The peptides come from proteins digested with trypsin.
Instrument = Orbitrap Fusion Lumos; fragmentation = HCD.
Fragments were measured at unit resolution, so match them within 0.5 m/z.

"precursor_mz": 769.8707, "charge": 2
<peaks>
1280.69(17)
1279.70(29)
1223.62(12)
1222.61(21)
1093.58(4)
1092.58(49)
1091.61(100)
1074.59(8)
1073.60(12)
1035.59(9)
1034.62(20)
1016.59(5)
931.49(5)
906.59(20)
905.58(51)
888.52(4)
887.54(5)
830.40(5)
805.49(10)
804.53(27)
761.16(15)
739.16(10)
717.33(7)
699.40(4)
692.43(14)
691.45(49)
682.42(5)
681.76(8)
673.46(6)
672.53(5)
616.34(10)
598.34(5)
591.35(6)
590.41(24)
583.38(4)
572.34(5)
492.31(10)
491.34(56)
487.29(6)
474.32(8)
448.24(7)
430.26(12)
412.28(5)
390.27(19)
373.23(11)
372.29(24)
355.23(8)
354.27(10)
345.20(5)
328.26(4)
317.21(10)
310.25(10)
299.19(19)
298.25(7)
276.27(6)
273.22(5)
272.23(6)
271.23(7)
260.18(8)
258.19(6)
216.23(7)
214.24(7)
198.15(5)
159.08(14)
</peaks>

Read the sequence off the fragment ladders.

The precursor at m/z 769.8707, charge 2+, has a neutral mass of 1537.727 Da.

Reading from the C-terminal end, the y series starts at water plus a proton (19.018):
y2 276.27: +257.25 = a gap consistent with A + W, or E + K/Q, or R + T
y3 390.27: +114.00 = N
y4 491.34: +101.07 = T
y5 590.41: +99.07 = V
y6 691.45: +101.04 = T
y7 804.53: +113.08 = L/I
y8 905.58: +101.05 = T
y9 1034.62: +129.04 = E
y10 1091.61: +56.99 = G
y11 1222.61: +131.00 = M
y12 1279.70: +57.09 = G
Remaining mass between the last y ion and MH+: 259.03 = a gap consistent with C + R, or K/Q + M

b ladder (N-terminus first), start = proton (1.007):
b2 159.08: +158.07 = a gap consistent with A + S, or G + T
b3 260.18: +101.10 = T
b4 317.21: +57.03 = G
b5 448.24: +131.03 = M

Partial sequence: (158.07 Da)TGMGETLTVTN(257.25 Da). Any L could be I.

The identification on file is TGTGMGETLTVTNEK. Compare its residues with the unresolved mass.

The gap of 158.07 is TG, calculated 158.069.
The gap of 257.25 is EK, calculated 257.138.
Peptide mass: 1537.729 Da (calculated).

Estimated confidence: 0.99
Marked peaks: y2 (276.27), y3 (390.27), y4 (491.34), y5 (590.41), y6 (691.45), y7 (804.53), y8 (905.58), y9 (1034.62), y10 (1091.61), y11 (1222.61), y12 (1279.70), b2 (159.08), b3 (260.18), b4 (317.21), b5 (448.24), y2-H2O (258.19), y3-H2O (372.29), y4-NH3 (474.32), y5-H2O (572.34), y6-H2O (673.46), y8-H2O (887.54), y9-H2O (1016.59), y10-H2O (1073.60), b4-H2O (299.19), b5-H2O (430.26), b6-H2O (487.29), b7-H2O (616.34), b8-H2O (717.33), b9-H2O (830.40), b10-H2O (931.49), p-H2O++ (761.16), y4 13C (492.31), y5 13C (591.35), y6 13C (692.43), y7 13C (805.49), y8 13C (906.59), y9 13C (1035.59), y10 13C (1092.58), y11 13C (1223.62), y12 13C (1280.69)